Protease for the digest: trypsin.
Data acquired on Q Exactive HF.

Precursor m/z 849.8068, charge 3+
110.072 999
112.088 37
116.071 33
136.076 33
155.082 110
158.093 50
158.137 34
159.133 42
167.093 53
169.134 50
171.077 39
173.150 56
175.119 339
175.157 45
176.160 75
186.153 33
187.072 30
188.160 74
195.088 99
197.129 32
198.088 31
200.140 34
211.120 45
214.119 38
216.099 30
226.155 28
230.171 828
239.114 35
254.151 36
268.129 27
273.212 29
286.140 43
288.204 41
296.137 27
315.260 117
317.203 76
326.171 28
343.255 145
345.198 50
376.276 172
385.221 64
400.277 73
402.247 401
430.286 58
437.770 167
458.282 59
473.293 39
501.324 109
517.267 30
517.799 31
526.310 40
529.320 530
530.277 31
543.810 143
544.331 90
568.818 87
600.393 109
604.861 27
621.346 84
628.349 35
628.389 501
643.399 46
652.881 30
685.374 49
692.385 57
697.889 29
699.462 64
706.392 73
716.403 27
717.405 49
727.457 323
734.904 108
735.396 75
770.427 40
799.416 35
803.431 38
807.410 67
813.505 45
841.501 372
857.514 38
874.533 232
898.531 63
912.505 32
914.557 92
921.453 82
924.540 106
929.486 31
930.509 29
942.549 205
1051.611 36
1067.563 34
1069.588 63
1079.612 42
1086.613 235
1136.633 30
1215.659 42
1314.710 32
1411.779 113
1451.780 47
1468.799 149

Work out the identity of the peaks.
m/z 175.119: y1
m/z 288.204: y2
m/z 402.247: y3
m/z 874.533: y5
m/z 437.770: y5++
m/z 1086.613: y7
m/z 543.810: y7++
m/z 1215.659: y8
m/z 1411.779: y10
m/z 706.392: y10++
m/z 1468.799: y11
m/z 734.904: y11++
m/z 803.431: y12++
m/z 343.255: b1
m/z 400.277: b2
m/z 529.320: b3
m/z 628.389: b4
m/z 727.457: b5
m/z 841.501: b6
m/z 942.549: b7
m/z 1079.612: b8
m/z 1136.633: b9
m/z 568.818: b9++
m/z 158.093: y1-NH3
m/z 385.221: y3-NH3
m/z 857.514: y5-NH3
m/z 1069.588: y7-NH3
m/z 1451.780: y11-NH3
m/z 924.540: b7-H2O
m/z 315.260: a1
m/z 501.324: a3
m/z 600.393: a4
m/z 699.462: a5
m/z 813.505: a6
m/z 914.557: a7
m/z 1051.611: a8
m/z 155.082: internal GP
m/z 167.093: internal HG-CO
m/z 169.134: internal PV-CO
m/z 187.072: internal GE
m/z 195.088: internal HG
m/z 197.129: internal PV
m/z 198.088: internal NT-H2O
m/z 211.120: internal TH-CO
m/z 214.119: internal VN
m/z 216.099: internal NT
m/z 239.114: internal TH
m/z 254.151: internal GPV
m/z 268.129: internal GEV-H2O
m/z 286.140: internal GEV
m/z 296.137: internal THG
m/z 326.171: internal PVE
m/z 473.293: internal DK[+229.1629]
m/z 685.374: internal PDK[+229.1629]D
m/z 799.416: internal PDK[+229.1629]DN
m/z 912.505: internal PDK[+229.1629]DNI
m/z 110.072: imm(H)
m/z 112.088: imm(R-NH3)
m/z 230.171: whole tag

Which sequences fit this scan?
[+229.1629]-LGEVVNTHGPVEPDK[+229.1629]DNIR (99%)

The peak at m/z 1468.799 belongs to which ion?
That's y11 at m/z 1468.799, in other words the last 11 residues (GPVEPDKDNIR), charge 1+.

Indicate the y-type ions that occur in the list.
y1, y2, y3, y5, y7, y8, y10, y11 and y12.

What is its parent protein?
Glycylpeptide N-tetradecanoyltransferase 1 (Nmt1, O70310), residues 128 to 146.

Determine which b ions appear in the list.
b1, b2, b3, b4, b5, b6, b7, b8 and b9.